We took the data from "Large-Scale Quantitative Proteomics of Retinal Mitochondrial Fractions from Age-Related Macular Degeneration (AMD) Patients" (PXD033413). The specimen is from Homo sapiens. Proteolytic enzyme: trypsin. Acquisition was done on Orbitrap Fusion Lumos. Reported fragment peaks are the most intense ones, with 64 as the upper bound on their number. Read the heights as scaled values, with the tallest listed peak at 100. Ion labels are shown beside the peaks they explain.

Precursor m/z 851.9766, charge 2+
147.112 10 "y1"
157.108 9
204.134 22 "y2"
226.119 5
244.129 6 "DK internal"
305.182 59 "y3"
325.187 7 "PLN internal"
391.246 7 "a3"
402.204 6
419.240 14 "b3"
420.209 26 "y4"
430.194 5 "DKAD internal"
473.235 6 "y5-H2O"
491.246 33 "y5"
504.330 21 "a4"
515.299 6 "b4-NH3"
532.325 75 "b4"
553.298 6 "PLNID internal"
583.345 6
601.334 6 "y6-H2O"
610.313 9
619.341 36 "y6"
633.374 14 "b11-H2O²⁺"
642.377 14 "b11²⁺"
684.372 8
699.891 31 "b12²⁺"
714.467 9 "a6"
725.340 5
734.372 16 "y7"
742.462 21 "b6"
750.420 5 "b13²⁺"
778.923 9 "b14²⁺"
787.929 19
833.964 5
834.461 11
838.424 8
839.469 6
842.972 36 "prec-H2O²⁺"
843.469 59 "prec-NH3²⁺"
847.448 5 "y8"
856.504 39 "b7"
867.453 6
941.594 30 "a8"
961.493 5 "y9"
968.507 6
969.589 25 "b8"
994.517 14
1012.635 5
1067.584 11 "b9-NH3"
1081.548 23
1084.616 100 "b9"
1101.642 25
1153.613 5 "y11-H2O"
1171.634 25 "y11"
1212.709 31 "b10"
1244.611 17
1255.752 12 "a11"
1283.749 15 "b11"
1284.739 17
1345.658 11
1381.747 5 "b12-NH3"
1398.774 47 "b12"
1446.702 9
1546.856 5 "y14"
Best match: RYVLPLNIDKADTGK
Confidence: very high, 99%
Also possible: none close
Chemical formula: C76H127N21O23
Monoisotopic mass: 1701.9414 Da
Precursor error: -1.6 ppm
Backbone bonds with an ion: 12 of 14
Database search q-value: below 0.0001
Source protein: Retinoid isomerohydrolase (RPE65, Q16518)
Neutral mass: 1701.939 Da
Order not shown by the fragments: Y2-V3, P5-L6
Apparently also in the isolation window: AGQTTYSGVIDC[Carbamidomethyl]FRK, charge 2, m/z 851.91; its peaks: y4 610.313, y5 725.340, y6 838.424, y8 994.517, y9 1081.548, y10 1244.611, y11 1345.658, y12 1446.702